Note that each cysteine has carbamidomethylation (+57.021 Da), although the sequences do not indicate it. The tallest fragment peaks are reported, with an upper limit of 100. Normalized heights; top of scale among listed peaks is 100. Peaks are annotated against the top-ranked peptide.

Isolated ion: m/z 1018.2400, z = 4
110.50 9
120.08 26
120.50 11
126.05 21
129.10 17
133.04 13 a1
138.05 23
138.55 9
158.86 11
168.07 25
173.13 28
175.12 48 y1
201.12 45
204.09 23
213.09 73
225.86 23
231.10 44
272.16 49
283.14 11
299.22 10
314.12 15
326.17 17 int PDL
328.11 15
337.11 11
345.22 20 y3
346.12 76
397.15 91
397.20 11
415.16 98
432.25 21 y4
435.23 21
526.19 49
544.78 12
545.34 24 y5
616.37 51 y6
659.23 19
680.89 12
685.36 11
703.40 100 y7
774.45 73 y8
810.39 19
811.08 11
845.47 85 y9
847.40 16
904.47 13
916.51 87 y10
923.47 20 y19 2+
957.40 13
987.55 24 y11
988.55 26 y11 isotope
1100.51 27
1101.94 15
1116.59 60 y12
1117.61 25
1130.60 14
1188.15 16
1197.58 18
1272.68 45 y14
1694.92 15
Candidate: CGLTEDPDLQVSAMQHQTVLELTETGVEAAAASAISVAR as its M+1 isotope
Chance of being right: 0.30
Lower-ranked matches: CGLTEDPDLQ(deam)VSAMQHQTVLELTETGVEAAAASAISVAR, 0.20; CGLTEDPDLQVSAMQ(deam)HQTVLELTETGVEAAAASAISVAR, 0.20; CGLTEDPDLQVSAMQHQ(deam)TVLELTETGVEAAAASAISVAR, 0.20
Protein match: Plasma protease C1 inhibitor (SERPING1, P05155)
Location: 428-466
Neutral mass: 4068.931 Da (M+1 peak)

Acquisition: The sample was obtained from Homo sapiens. Fragmented using HCD.